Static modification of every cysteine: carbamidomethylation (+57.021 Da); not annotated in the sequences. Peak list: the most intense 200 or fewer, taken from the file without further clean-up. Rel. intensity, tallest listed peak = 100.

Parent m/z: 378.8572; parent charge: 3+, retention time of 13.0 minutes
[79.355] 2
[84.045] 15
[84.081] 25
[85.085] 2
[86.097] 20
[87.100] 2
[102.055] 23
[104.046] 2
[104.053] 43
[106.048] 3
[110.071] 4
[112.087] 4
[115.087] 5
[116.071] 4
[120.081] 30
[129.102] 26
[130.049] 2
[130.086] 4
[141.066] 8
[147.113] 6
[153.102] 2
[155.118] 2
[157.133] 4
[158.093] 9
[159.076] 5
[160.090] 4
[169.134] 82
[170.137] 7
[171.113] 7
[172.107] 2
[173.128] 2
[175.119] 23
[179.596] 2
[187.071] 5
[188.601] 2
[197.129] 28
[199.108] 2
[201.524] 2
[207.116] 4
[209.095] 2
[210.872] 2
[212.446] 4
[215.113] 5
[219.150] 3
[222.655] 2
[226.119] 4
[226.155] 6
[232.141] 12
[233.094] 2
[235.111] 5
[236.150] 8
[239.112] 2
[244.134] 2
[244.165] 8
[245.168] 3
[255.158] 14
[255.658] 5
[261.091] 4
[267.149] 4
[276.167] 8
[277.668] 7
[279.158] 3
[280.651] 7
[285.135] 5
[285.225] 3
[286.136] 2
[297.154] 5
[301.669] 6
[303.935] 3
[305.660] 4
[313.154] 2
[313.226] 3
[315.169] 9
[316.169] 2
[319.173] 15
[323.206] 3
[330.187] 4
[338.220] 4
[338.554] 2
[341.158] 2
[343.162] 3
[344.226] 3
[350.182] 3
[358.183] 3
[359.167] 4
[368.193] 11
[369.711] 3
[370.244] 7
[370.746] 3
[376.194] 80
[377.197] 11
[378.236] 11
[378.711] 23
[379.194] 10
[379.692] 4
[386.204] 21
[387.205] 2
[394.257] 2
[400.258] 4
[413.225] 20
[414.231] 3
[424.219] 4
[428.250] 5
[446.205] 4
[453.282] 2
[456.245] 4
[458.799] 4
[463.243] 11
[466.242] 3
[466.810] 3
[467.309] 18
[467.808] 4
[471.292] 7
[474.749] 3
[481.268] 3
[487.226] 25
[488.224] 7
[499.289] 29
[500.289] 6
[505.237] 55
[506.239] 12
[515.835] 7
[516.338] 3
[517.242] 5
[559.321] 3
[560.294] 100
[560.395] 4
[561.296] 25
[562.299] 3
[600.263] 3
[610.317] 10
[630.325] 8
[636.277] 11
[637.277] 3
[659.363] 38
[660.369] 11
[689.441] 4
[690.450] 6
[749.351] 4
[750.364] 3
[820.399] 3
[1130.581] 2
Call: ADKAIMEGSGR (prob. 0.99)
Modifications: none
Formula: C45H79N15O17S
Share of listed intensity explained: 41%
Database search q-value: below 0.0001
Protein: Myosin-binding protein C, slow-type (Mybpc1, A0A571BEN1)
Residues: 549-559
What each peak is: 376.194 = y4 | 505.237 = y5 | 104.053 = immonium M | 499.289 = b5 | 487.226 = y5-H2O | 84.081 = immonium K-NH3 | 102.055 = immonium E | 175.119 = y1 | 386.204 = b4 | 86.097 = immonium L/I | 84.045 = immonium E-H2O | 319.173 = y3 | 232.141 = y2 | 506.239 = y5 isotope | 636.277 = y6 | 377.197 = y4 isotope | 368.193 = b4-H2O | 158.093 = y1-NH3 | 315.169 = b3 | 630.325 = b6 | 471.292 = a5 | 500.289 = b5 isotope | 187.071 = b2 | 428.250 = int DKAI | 159.076 = a2 | 215.113 = y2-NH3 | 297.154 = b3-H2O | 112.087 = immonium R-NH3 | 359.167 = y4-NH3 | 160.090 = y3 2+ | 820.399 = y8 | 637.277 = y6 isotope | 358.183 = y4-H2O | 313.226 = int KAI | 474.749 = y9 2+ | 466.242 = y9-NH3 2+ | 179.596 = y4-H2O 2+ | 85.085 = immonium K-NH3 isotope | 387.205 = b4 isotope | 87.100 = immonium L/I isotope | 188.601 = y4 2+ | 316.169 = int AIM

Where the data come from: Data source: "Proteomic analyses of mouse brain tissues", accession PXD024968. The biological source of the sample is Mus musculus. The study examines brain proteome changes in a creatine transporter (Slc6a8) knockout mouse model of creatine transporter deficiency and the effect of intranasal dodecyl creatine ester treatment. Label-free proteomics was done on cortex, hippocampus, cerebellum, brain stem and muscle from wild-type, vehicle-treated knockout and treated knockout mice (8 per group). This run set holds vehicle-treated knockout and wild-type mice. Digestion enzyme: trypsin. Run on Q Exactive HF, fragmented with HCD.